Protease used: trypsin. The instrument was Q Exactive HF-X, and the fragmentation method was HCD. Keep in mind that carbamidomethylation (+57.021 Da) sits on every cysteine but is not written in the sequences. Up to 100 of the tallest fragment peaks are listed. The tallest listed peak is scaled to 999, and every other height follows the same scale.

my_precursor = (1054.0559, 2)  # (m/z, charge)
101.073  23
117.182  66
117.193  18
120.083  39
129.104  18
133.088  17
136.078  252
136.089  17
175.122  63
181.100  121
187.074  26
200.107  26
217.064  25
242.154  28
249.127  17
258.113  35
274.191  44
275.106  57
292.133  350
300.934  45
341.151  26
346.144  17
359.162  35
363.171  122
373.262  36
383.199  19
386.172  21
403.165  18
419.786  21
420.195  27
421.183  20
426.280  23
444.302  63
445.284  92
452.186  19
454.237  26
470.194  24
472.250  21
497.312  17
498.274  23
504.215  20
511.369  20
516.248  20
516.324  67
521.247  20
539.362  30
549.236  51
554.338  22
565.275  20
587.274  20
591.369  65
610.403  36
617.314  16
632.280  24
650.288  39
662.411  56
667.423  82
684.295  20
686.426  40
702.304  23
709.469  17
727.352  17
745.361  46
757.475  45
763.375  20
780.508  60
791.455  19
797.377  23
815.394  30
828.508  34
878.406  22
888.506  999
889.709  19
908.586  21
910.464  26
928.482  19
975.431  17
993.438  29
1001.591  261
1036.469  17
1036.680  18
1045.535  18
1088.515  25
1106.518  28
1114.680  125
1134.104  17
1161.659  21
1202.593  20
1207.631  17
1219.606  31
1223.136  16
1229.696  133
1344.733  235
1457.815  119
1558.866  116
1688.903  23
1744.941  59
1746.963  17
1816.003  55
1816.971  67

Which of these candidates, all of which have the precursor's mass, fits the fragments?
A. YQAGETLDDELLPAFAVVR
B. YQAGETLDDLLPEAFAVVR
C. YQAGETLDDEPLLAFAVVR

The answer is YQAGETLDDLLPEAFAVVR, option B. Matched b and y ions: 18 for A, 23 for B and 18 for C.

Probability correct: 99%
Assignments:
imm Q: 101.073
imm F: 120.083
imm Y: 136.078
y1: 175.122
int(GE): 187.074
int(QA): 200.107
int(AGE): 258.113
y2: 274.191
b2-NH3: 275.106
b2: 292.133
b3-NH3: 346.144
int(AGET): 359.162
b3: 363.171
y3: 373.262
int(QAGE): 386.172
b4-NH3: 403.165
b4: 420.195
y4: 444.302
a5: 521.247
b5: 549.236
y5: 591.369
b6-H2O: 632.280
b6: 650.288
y6: 662.411
b7-H2O: 745.361
b7: 763.375
y7: 791.455
b8: 878.406
y8: 888.506
b9-H2O: 975.431
b9: 993.438
y9: 1001.591
precursor-NH3²⁺: 1045.535
b10-H2O: 1088.515
b10: 1106.518
y10: 1114.680
b11-NH3: 1202.593
b11: 1219.606
y11: 1229.696
y12: 1344.733
y13: 1457.815
y14: 1558.866
y16: 1744.941